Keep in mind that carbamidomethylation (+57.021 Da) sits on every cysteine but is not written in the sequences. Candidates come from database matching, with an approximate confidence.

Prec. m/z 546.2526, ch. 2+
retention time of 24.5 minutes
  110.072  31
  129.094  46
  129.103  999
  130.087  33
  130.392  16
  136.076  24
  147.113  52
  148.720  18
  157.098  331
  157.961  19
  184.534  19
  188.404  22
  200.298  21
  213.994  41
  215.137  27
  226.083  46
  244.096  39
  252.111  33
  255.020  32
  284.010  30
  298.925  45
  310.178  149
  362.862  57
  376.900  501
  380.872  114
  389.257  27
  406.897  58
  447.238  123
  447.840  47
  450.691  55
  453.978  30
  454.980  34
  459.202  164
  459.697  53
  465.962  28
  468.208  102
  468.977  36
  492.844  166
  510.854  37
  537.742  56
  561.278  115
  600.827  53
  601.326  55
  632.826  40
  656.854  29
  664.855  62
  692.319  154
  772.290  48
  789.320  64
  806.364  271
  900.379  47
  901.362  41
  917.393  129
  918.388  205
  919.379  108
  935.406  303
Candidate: GVENMNHYK, very high, 99%
PTMs: none | Calculated monoisotopic mass: 1090.4866 Da | Error: +3.7 ppm | Share of listed intensity explained: 62% | Bonds covered: 7 of 8 | Observed mass: 1090.491 Da | Order not fixed by the main ion series: G1-V2
Interpreted peaks: 129.103 = a2+, 157.098 = b2+, 935.406 = y7+, 806.364 = y6+, 918.388 = y7-NH3+, 459.202 = y7-H2O++, 692.319 = y5+, 310.178 = y2+, 917.393 = y7-H2O+, 447.238 = y3+, 561.278 = y4+, 468.208 = y7++, 537.742 = precursor-NH3++, 459.697 = y7-NH3++, 147.113 = y1+, 226.083 = int(EN-H2O), 244.096 = int(EN), 252.111 = int(NH), 130.087 = y1-NH3+, 110.072 = imm. H, 136.076 = imm. Y

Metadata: The sample is from Homo sapiens. Fragmentation method: HCD.